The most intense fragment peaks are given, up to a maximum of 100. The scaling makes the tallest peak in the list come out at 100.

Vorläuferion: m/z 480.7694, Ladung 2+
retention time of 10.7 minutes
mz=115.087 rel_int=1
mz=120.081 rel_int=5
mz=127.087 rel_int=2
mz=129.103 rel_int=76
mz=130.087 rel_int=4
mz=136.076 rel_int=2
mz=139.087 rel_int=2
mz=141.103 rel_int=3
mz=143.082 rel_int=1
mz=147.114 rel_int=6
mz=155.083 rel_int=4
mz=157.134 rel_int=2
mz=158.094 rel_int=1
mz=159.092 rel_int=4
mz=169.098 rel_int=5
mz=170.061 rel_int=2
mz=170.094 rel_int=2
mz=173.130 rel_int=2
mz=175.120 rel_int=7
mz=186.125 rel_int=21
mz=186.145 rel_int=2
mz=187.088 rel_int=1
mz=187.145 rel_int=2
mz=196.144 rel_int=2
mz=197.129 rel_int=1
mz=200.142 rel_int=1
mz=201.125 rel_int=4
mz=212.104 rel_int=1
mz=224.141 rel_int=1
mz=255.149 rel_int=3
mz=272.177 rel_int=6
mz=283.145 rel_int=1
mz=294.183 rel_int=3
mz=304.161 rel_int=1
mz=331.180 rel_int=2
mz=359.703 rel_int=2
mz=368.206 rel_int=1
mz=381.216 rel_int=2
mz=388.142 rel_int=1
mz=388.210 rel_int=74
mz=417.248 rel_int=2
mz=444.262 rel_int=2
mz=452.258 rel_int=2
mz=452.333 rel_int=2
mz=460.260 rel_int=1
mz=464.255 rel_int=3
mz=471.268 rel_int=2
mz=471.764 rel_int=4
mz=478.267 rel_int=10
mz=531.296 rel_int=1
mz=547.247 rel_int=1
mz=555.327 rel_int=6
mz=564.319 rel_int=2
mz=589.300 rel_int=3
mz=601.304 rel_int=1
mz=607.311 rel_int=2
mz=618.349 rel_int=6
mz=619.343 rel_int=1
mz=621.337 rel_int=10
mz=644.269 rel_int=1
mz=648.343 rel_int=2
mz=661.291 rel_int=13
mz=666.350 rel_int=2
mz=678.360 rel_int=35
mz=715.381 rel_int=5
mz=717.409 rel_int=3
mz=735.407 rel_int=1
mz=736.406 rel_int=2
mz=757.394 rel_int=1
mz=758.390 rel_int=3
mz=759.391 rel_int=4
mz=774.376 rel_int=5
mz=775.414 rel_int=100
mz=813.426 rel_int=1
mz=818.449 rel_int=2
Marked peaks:
y1 +R: 175.120
y2 +E: 304.161
y3 +L: 417.248
y4 +F: 564.319
y5 +G: 621.337
y6 +G: 678.360
y7 +P: 775.414
y7(2+): 388.210
y8(2+) +K: 452.258
b2 +GK: 186.125
y1-17: 158.094
y7-17: 758.390
b2-17: 169.098
p-18(2+): 471.764
int(PG-28): 127.087
int(PG): 155.083
int(PGG): 212.104
int(PGGFLE): 601.304
imm F: 120.081
Sequences that fit: {"GKPGGFLER": "99%"}
Formula: C43H69N13O12; Calculated mass: 959.5189 Da; Precursor mass error: +5.6 ppm; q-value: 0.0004; Species: Acididesulfobacillus acetoxydans; Neutral mass: 959.524 Da; Residues whose order the peaks leave open: none

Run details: Material from Acididesulfobacillus acetoxydans was analysed. The sample was digested using trypsin. Fragmentation by HCD; spectra measured on Orbitrap Exploris 480.